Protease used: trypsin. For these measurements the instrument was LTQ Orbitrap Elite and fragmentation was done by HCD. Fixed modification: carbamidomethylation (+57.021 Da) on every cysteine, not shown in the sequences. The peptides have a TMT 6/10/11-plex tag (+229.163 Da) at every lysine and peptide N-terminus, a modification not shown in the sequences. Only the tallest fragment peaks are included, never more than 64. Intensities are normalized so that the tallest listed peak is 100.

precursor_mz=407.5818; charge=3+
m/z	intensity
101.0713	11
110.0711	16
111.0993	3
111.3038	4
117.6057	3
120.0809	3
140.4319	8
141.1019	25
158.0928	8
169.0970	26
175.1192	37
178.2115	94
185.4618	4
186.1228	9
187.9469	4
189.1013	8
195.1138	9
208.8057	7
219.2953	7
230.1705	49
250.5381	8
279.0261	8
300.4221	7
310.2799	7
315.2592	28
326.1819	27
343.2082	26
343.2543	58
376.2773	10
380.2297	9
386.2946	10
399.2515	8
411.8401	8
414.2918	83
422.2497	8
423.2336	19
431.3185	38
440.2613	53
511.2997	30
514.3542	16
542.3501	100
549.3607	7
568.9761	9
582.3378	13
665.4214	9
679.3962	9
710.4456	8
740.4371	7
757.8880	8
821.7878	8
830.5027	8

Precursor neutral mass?
The expression (m/z − 1.00728) × 3 evaluates to 1219.724 Da.

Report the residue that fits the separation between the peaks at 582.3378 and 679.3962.
For a gap of 97.0584, the match is proline (P), with residue mass 97.0528.

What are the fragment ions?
{"Imm-Q": 101.0713, "internal PA-CO": 141.1019, "y1-NH3": 158.0928, "internal PA": 169.0970, "y1": 175.1192, "internal PP": 195.1138, "intact tag": 230.1705, "a1": 315.2592, "y3-NH3": 326.1819, "y3": 343.2082, "b1": 343.2543, "a2": 386.2946, "b2": 414.2918, "y4-H2O": 422.2497, "y4-NH3": 423.2336, "y4": 440.2613, "y5": 511.2997, "a3": 514.3542, "b3": 542.3501, "y6": 582.3378, "y7": 679.3962, "b5": 710.4456}

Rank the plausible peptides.
IAQPAAPPAR
Conf.: 0.99

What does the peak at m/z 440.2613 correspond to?
m/z 440.2613 is y4: the last 4 residues (PPAR), charge 1+.

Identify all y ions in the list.
y1, y3, y4, y5, y6 and y7.